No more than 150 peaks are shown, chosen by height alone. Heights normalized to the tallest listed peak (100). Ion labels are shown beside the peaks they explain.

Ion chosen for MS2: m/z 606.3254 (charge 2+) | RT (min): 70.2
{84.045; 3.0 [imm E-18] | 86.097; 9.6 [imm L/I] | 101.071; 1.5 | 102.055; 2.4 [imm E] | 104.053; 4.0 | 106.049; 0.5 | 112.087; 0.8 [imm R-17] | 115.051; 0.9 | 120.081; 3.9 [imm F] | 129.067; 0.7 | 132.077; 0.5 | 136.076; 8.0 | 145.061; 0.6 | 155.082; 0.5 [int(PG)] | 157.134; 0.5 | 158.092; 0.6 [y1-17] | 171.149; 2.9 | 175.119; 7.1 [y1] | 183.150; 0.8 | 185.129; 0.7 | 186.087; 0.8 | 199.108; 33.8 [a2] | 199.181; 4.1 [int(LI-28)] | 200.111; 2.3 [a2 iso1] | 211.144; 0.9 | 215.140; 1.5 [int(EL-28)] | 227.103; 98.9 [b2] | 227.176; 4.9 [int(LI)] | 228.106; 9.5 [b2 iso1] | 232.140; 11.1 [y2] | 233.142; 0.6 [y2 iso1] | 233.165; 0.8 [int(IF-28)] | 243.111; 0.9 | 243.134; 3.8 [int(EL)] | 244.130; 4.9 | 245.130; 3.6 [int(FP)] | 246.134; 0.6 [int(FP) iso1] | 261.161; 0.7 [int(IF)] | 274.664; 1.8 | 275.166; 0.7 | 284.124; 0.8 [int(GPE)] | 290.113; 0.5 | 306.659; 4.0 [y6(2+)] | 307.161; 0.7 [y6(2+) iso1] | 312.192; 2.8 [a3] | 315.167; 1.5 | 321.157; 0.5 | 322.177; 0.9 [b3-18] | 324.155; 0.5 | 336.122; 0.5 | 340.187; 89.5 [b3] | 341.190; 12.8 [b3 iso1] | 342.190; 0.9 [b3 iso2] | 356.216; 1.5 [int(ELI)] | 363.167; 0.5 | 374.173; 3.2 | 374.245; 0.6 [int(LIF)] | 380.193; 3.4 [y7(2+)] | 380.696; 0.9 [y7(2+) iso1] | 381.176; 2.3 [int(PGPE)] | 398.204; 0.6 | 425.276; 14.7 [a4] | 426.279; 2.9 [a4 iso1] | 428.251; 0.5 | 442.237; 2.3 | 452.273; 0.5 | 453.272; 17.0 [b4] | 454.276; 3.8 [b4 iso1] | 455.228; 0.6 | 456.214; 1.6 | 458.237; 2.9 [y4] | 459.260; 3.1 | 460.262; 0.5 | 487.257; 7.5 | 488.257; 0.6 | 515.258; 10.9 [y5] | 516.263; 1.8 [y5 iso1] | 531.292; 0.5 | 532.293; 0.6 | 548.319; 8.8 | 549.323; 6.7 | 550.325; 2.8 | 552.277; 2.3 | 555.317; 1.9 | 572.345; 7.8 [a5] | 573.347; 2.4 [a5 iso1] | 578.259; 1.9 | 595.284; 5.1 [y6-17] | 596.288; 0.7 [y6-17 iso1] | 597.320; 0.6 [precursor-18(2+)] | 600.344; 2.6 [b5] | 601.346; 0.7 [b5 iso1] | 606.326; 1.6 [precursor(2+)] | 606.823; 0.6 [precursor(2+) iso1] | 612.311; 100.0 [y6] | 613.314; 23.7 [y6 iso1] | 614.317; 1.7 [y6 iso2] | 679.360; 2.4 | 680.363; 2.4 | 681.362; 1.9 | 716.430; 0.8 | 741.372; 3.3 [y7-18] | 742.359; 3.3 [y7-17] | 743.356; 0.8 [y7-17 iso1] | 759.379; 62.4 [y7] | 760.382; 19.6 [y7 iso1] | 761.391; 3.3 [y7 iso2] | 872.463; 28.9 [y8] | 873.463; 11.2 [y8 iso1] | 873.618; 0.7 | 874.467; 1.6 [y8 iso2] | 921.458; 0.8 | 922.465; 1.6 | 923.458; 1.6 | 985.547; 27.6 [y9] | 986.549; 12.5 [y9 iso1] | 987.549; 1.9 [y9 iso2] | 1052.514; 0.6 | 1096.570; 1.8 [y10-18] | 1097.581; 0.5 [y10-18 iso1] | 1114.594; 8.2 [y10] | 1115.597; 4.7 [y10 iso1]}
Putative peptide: PELIFPGPEGR, secure, 99%
Modified residues: none | Elemental formula: C56H86N14O16 | Error: +1.3 ppm | Bond coverage: 9 of 10 | Protein: Serine aminopeptidase S33 domain-containing protein (Pden_2959, A1B699) | Measured neutral mass: 1210.636 Da

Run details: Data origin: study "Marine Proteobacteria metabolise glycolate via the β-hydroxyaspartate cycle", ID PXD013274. The analysed material came from Paracoccus denitrificans PD1222. The study asks how marine Proteobacteria assimilate glyoxylate derived from glycolate, and proposes the β-hydroxyaspartate cycle. The proteome of Paracoccus denitrificans grown on glycolate was compared with growth on succinate, with four replicate cultures per carbon source. Sample conditions: strain: PD1222; material: cells; time: mid-exponential phase; extract: SDS lysate, tryptic peptides (SP3). The proteins had been digested by trypsin. The measurements were made on Q Exactive.